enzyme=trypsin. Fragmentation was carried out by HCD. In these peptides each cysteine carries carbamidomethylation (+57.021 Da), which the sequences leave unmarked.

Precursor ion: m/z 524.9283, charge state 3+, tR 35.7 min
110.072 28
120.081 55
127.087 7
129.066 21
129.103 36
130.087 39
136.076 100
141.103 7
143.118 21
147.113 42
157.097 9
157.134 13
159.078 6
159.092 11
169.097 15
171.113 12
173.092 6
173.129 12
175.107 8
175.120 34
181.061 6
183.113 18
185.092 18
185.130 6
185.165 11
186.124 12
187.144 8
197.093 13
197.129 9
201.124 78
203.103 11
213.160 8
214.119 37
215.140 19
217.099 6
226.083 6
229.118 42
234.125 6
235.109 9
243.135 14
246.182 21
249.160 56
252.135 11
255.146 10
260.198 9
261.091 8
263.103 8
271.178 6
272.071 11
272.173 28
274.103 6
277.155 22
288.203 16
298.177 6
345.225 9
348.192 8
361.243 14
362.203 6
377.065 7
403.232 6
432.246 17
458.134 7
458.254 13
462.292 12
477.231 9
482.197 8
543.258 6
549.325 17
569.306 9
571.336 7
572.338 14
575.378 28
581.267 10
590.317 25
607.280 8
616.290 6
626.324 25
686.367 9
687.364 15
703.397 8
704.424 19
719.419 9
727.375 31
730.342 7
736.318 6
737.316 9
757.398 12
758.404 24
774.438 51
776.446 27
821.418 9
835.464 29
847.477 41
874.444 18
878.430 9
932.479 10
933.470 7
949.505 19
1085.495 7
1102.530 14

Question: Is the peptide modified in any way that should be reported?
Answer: Modifications to report: none.

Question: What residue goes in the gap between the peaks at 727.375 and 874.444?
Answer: The separation is 147.069, consistent with phenylalanine (F) at residue mass 147.068.

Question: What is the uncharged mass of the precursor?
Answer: Evaluating 3 × (m/z − 1.00728) gives 1571.763 Da.

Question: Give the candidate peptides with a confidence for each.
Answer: IDLENNFTGHGEVK - 99%

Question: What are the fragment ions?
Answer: 110.07 (imm(H)) | 120.08 (imm(F)) | 129.10 (y_1-H2O) | 130.09 (y_1-NH3) | 147.11 (y_1) | 201.12 (a_2) | 229.12 (b_2) | 246.18 (y_2) | 432.25 (y_4) | 543.26 (y_10-NH3++) | 569.31 (y_5) | 607.28 (y_11-H2O++) | 616.29 (y_11++) | 626.32 (y_6) | 727.38 (y_7) | 730.34 (y_13++) | 874.44 (y_8) | 1085.50 (y_10-NH3) | 1102.53 (y_10)
Probable co-eluting peptide: VNMELTTLK (2+), giving 214.12 (b_2) | 260.20 (y_2) | 361.24 (y_3) | 462.29 (y_4) | 575.38 (y_5) | 704.42 (y_6) | 835.46 (y_7) | 949.51 (y_8)